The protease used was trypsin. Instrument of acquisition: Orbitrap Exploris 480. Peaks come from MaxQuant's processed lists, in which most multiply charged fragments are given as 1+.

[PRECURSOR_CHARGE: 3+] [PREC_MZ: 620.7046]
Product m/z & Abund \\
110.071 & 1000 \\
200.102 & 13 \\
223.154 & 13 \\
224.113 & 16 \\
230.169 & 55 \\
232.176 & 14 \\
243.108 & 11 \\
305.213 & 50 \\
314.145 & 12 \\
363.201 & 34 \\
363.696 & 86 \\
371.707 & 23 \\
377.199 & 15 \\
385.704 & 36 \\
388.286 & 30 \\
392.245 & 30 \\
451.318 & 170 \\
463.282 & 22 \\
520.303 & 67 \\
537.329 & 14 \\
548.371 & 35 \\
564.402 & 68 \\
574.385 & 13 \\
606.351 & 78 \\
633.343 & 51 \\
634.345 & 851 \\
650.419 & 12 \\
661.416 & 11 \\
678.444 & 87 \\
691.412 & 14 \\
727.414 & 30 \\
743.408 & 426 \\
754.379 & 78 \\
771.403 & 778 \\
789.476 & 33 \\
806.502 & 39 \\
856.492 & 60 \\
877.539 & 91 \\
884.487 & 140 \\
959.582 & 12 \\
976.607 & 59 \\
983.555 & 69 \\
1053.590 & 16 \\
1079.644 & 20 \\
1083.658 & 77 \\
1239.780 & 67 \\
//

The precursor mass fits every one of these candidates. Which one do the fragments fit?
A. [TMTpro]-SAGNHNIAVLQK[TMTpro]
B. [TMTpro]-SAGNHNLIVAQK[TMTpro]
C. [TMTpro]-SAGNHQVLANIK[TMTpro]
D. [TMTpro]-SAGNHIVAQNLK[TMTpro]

D
For the b and y ions, the match counts are 6 for A, 7 for B, 8 for C and 13 for D.

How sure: 0.99
Explained peaks: 110.07 -> imm(H), 200.10 -> int(AQ), 243.11 -> int(QN), 305.21 -> cleaved tag, 314.15 -> int(AQN), 377.20 -> b5-H2O++, 392.25 -> b1, 451.32 -> y1, 463.28 -> b2, 520.30 -> b3, 564.40 -> y2, 606.35 -> a4, 634.35 -> b4, 661.42 -> y3-NH3, 678.44 -> y3, 743.41 -> a5, 754.38 -> b5-NH3, 771.40 -> b5, 789.48 -> y4-NH3, 806.50 -> y4, 856.49 -> a6, 877.54 -> y5, 884.49 -> b6, 959.58 -> y6-NH3, 976.61 -> y6, 983.56 -> b7